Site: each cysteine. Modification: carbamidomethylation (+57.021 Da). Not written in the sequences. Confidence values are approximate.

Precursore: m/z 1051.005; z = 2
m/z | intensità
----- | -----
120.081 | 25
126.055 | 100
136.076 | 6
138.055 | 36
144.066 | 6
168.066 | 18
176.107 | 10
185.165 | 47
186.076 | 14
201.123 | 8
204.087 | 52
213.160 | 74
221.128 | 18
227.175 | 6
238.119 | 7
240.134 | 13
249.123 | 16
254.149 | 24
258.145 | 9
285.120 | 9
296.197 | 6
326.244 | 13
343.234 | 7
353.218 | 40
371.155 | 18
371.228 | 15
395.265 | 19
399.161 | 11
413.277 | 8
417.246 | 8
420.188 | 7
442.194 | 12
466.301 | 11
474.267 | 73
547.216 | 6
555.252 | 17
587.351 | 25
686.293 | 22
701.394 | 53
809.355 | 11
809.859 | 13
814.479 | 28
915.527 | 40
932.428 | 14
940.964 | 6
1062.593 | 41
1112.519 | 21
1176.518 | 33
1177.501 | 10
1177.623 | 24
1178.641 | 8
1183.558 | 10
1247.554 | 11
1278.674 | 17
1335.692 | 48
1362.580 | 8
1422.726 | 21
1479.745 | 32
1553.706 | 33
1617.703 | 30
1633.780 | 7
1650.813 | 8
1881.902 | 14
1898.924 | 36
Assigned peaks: F immonium (120.081); a_2 (185.165); b_2 (213.160); y_2 (285.120); b_3 (326.244); int(PSAD) (371.155); b_4-H2O (395.265); y_3 (399.161); b_4 (413.277); int(PSADA) (442.194); b_5-H2O (466.301); y_5 (555.252); y_6 (686.293); y_15²⁺ (809.355); y_15²⁺ 13C (809.859); y_8 (932.428); y_10-CH4SO (1112.519); y_10 (1176.518); y_11-CH4SO (1183.558); y_11 (1247.554); y_12 (1362.580); y_15-CH4SO (1553.706); y_15 (1617.703)
Likeliest peptide: VIISAPSADAPM[Oxidation]FVMGVNHE - highly likely, 90%; VIISAPSADAP[Oxidation]MFVMGVNHE - less likely, 10%
Same sequence; the site is what is uncertain.
Molecular formula: C92H145N23O29S2 | Share of listed intensity explained: 34% | Observed mass: 2099.995 Da | Stretches of unproven order: V1-I2, P6-A8, P11-M12, F13-V14, G16-V17, H19-E20

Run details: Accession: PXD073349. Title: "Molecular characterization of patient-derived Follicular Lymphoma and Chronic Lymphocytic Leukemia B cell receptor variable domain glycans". Source species: Homo sapiens. Recorded for this sample: material: B cell receptor immunoglobulin (gel band); isotype: IgM. Proteolysis was carried out with trypsin. Run on Orbitrap Exploris 480.